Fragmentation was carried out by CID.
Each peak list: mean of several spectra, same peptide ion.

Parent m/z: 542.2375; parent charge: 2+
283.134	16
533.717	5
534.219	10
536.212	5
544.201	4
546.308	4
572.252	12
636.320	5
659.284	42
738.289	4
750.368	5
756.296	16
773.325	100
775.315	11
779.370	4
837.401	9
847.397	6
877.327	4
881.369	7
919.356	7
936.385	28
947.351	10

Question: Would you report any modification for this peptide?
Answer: None.

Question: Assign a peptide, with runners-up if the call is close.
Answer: FYNSEMHR [99%]

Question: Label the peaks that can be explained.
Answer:
ion	m/z
a2	283.134
precursor-NH3 2+	533.717
y4	572.252
y5	659.284
y6-NH3	756.296
y6	773.325
y7-NH3	919.356
y7	936.385

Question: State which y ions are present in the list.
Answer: y4, y5, y6 and y7.

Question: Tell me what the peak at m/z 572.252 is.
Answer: That peak, m/z 572.252, is y4: the last 4 residues (EMHR), charge 1+.